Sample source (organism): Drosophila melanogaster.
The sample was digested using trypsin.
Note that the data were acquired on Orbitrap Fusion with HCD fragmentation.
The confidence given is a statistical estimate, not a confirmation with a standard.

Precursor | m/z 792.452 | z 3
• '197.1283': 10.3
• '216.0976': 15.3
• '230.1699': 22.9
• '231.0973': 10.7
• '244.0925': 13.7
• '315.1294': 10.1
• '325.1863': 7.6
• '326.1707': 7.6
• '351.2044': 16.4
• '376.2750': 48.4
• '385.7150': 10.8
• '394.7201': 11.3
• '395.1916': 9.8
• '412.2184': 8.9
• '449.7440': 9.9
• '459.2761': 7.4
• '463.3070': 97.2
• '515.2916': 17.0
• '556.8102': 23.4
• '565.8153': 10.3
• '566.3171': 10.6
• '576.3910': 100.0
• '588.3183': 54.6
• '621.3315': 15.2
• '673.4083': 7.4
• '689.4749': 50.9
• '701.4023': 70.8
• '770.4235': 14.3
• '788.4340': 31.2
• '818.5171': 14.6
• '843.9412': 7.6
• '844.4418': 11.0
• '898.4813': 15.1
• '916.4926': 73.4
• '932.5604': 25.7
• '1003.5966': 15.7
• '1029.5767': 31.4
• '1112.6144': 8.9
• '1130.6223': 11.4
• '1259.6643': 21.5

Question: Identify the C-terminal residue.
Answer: Lysine (K)

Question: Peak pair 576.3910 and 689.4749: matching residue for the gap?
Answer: The step is 113.0839; leucine or isoleucine (L/I) has residue mass 113.0841 and matches it.

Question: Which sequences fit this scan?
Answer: (tmt)-TQEISQLTELANEILSK(tmt) (0.99)

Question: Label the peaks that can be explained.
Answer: 376.2750 is y1 +K(tmt), 463.3070 is y2 +S, 576.3910 is y3 +L, 689.4749 is y4 +I, 818.5171 is y5 +E, 932.5604 is y6 +N, 1003.5966 is y7 +A, 459.2761 is b2 +(tmt)-TQ, 588.3183 is b3 +E, 701.4023 is b4 +I, 788.4340 is b5 +S, 916.4926 is b6 +Q, 1029.5767 is b7 +L, 1130.6223 is b8 +T, 1259.6643 is b9 +E, 770.4235 is b5-H2O, 898.4813 is b6-H2O, 1112.6144 is b8-H2O, 673.4083 is a4, 216.0976 is internal-SQ, 231.0973 is internal-TE, 244.0925 is internal-NE, 315.1294 is internal-ANE, 230.1699 is cleaved tag

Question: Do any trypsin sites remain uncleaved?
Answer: None present.

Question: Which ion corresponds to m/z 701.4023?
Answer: The signal at m/z 701.4023 corresponds to b4, namely the first 4 residues (TQEI), charge 1+.

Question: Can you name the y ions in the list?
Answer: y1, y2, y3, y4, y5, y6 and y7.

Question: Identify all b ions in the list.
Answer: b2, b3, b4, b5, b6, b7, b8 and b9.